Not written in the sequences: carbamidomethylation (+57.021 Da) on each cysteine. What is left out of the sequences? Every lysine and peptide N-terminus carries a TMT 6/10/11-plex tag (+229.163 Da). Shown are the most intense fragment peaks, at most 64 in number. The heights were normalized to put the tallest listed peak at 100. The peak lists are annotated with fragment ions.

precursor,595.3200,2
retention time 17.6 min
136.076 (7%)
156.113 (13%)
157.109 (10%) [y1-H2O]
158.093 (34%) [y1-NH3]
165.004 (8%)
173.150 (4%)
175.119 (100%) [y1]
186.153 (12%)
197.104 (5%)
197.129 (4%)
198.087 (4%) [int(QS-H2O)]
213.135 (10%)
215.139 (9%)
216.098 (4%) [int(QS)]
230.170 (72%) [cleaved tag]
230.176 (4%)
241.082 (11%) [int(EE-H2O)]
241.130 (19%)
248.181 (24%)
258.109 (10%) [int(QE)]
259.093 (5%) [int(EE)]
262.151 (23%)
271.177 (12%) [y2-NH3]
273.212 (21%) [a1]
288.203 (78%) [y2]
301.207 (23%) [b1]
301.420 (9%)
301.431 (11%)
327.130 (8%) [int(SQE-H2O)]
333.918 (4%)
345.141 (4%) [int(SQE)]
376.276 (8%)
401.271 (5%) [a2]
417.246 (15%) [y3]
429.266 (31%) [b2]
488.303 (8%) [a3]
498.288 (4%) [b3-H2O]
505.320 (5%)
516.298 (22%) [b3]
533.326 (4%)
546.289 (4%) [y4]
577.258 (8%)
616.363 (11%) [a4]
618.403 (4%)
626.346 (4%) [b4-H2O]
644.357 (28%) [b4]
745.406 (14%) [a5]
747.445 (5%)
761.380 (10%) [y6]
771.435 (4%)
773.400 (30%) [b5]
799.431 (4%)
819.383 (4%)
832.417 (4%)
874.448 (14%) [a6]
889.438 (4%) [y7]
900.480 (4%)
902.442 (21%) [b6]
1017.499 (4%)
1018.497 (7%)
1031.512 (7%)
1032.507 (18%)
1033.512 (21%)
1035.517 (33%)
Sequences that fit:
1) AQSQEEIR (0.90)
PTMs: only the fixed ones; Elemental formula: C46[13C]4H85N14[15N]O18; Calculated mass: 1188.6302 Da; Share of listed intensity explained: 67%; Protein: Pericentrin (Pcnt, P48725); Taxon: Mus musculus; Measured neutral mass: 1188.625 Da; Residues the ladder does not order: none

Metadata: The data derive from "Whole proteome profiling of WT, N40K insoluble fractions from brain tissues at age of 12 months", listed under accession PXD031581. The sample was obtained from Mus musculus. Sample conditions: run type: fraction series; material: hippocampus; time: 12 months of age; extract: RIPA-insoluble fraction (8 M urea, 2% SDS); tmt mix: wild type and N40K transgenic; fraction: 15. The digestion used trypsin. The instrument in this experiment was Q Exactive HF; ions were fragmented by HCD.